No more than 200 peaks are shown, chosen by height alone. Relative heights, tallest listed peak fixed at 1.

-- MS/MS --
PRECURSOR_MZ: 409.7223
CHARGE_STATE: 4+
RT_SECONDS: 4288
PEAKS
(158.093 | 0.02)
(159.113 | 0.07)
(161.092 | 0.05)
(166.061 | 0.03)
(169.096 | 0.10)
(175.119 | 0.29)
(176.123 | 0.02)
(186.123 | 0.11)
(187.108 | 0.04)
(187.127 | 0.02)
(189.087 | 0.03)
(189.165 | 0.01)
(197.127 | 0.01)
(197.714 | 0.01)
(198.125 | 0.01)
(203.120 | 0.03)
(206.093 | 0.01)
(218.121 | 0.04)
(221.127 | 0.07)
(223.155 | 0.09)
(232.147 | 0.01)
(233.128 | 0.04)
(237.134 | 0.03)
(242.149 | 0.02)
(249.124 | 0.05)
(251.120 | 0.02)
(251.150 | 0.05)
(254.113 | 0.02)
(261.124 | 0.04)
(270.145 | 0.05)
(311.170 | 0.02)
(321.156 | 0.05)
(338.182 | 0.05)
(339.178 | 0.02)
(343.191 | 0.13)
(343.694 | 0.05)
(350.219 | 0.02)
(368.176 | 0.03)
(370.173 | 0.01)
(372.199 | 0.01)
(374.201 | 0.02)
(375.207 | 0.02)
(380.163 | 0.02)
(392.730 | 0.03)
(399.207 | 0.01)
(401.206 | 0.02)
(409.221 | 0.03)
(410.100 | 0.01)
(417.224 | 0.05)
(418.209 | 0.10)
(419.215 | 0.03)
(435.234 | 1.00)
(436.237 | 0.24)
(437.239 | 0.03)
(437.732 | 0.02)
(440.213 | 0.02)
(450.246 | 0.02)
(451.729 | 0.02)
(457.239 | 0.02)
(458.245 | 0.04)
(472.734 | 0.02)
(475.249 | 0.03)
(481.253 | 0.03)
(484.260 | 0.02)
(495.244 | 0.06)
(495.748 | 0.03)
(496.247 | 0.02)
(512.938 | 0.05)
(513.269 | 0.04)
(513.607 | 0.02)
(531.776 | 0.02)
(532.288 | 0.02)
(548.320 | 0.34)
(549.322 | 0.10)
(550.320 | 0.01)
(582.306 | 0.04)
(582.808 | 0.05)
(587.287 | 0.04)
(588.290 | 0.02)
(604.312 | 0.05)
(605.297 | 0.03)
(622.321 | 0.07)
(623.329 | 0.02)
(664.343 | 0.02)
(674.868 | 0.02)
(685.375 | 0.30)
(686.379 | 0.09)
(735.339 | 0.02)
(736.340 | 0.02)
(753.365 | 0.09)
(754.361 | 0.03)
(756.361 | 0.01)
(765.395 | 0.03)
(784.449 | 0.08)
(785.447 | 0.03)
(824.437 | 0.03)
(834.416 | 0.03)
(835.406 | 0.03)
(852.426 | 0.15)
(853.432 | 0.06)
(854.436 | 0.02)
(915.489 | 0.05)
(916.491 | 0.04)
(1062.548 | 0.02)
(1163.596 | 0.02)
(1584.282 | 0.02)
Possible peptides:
* VSTK(cam)TFMVHIPYR (probable)
PTMs: carbamidomethylation on K4 | Formula: C75H118N20O19S | Calculated mass: 1634.8603 Da | Share of listed intensity explained: 79% | Bonds covered: 12 of 12 | Protein match: Extra-cytoplasmic Solute Receptor protein (bug, Q1LR19) | Organism: Cupriavidus metallidurans | Order not fixed by the main ion series: none
Identified fragments:
158.093	y1-NH3
159.113	a2
161.092	internal ST-CO
169.096	b2-H2O
175.119	y1
176.123	y1 13C
187.108	b2
189.087	internal ST
218.121	y3 2+
221.127	internal TF-CO
223.155	internal HI-CO
233.128	internal PY-CO
237.134	internal VH
249.124	internal TF
251.150	internal HI
261.124	internal PY
270.145	b3-H2O
321.156	y2-NH3
338.182	y2
343.191	y5 2+
343.694	y5 2+ 13C
350.219	internal VHI
368.176	internal MVH
374.201	internal STK(cam)
380.163	internal TFM
392.730	y6 2+
417.224	y3-H2O
418.209	y3-NH3
419.215	y3-NH3 13C
435.234	y3
436.237	y3 13C
437.239	y3 13C2
450.246	y10 3+
458.245	y7 2+
475.249	internal STK(cam)T
512.938	y12 3+
513.269	y12 3+ 13C
513.607	y12 3+ 13C2
531.776	y8 2+
548.320	y4
549.322	y4 13C
582.306	y9 2+
582.808	y9 2+ 13C
674.868	y10 2+
685.375	y5
686.379	y5 13C
784.449	y6
785.447	y6 13C
824.437	a7
834.416	b7-H2O
835.406	b7-NH3
852.426	b7
853.432	b7 13C
854.436	b7 13C2
915.489	y7
916.491	y7 13C
1062.548	y8
1163.596	y9

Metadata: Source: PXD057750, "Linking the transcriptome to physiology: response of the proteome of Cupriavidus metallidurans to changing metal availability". Sample species: Cupriavidus metallidurans CH34. Sample conditions: medium: Tris-buffered mineral salt medium with sodium gluconate. Digest: trypsin. MS2 spectra: HCD, acquired on Orbitrap Exploris 480.